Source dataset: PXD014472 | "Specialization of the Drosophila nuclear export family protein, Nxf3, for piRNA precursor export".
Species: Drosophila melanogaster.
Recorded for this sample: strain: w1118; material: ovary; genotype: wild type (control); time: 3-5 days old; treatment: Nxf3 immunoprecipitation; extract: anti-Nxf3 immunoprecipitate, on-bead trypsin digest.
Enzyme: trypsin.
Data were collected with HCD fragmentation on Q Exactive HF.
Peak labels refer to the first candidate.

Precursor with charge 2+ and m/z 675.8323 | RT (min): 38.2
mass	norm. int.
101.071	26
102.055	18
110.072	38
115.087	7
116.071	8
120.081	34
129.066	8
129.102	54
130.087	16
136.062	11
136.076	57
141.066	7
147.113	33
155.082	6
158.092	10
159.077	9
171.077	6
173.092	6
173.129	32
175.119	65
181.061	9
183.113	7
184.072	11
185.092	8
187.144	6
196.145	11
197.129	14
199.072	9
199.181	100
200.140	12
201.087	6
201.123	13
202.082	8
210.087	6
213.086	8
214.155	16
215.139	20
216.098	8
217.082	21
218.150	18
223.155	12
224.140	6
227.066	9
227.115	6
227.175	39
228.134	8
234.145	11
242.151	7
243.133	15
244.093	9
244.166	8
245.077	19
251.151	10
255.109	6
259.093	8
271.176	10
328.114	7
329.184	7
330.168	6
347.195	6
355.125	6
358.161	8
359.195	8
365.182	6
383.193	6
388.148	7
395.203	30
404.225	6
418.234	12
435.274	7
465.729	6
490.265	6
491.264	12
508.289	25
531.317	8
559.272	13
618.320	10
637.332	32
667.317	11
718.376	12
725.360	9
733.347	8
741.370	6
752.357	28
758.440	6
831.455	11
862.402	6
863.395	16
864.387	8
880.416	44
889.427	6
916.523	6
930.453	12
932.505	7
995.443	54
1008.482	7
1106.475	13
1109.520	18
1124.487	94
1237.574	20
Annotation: y(1) at 175.119 | y(3) at 395.203 | y(4) at 508.289 | y(5) at 637.332 | y(6) at 752.357 | y(7) at 880.416 | y(8) at 995.443 | y(9) at 1124.487 | y(10) at 1237.574 | b(2) at 227.175 | y(1)-NH3 at 158.092 | y(4)-NH3 at 491.264 | y(7)-H2O at 862.402 | y(7)-NH3 at 863.395 | y(9)-H2O at 1106.475 | a(2) at 199.181 | parent-NH3²⁺ at 667.317 | LE-CO internal at 215.139 | DQ-CO internal at 216.098 | ED-CO internal at 217.082 | ED-H2O internal at 227.066 | LE internal at 243.133 | DQ internal at 244.093 | ED internal at 245.077 | LED internal at 358.161 | Imm-Q at 101.071 | Imm-E at 102.055 | Imm-Y at 136.076
ID: ILEDQDELGYR
Match probability: 99%
PTMs: none; Elemental formula: C58H91N15O22; Share of listed intensity explained: 51%; Bonds covered: 9 of 10; Source protein: Nucleolar complex protein 3 (Noc3, Q9VI82); Position in protein: 561-571; Measured neutral mass: 1349.650 Da